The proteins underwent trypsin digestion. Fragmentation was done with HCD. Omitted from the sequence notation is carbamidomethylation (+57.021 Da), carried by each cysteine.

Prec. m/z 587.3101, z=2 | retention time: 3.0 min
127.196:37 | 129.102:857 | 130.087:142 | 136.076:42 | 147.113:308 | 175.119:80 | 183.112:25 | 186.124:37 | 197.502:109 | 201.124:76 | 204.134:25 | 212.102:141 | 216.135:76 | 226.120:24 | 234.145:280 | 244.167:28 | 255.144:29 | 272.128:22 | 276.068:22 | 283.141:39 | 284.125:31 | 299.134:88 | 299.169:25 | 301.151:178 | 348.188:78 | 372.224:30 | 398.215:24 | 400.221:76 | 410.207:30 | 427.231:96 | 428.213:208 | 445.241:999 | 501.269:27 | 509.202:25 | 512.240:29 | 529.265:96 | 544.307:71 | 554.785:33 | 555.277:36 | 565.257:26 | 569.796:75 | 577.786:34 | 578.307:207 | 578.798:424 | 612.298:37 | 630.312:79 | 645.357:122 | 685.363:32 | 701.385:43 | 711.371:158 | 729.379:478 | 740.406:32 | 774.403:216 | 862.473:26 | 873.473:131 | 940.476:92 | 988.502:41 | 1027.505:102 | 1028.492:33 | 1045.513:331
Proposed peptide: KGDVETVPNSK
Certainty: very high
Other possibilities: none close
Calculated mass: 1172.6037 Da
Bonds covered: 10 of 10
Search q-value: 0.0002
Precursor neutral mass: 1172.606 Da
Residues whose order the peaks leave open: none
Labelled peaks: {"y1": 147.11, "y2": 234.15, "y3": 348.19, "y4": 445.24, "y5": 544.31, "y6": 645.36, "y7": 774.40, "y8": 873.47, "y9": 988.50, "y10": 1045.51, "b2": 186.12, "b3": 301.15, "b4": 400.22, "b5": 529.27, "b6": 630.31, "b7": 729.38, "b9": 940.48, "b10": 1027.51, "y1-H2O": 129.10, "y1-NH3": 130.09, "y2-H2O": 216.14, "y4-H2O": 427.23, "y4-NH3": 428.21, "y10-NH3": 1028.49, "b3-H2O": 283.14, "b3-NH3": 284.13, "b5-NH3": 512.24, "b6-H2O": 612.30, "b7-H2O": 711.37, "a4": 372.22, "a5": 501.27, "a7": 701.39, "p-H2O^2": 578.31, "p-NH3^2": 578.80, "int TV-H2O": 183.11, "int TV": 201.12, "int PN": 212.10, "int PNS": 299.13}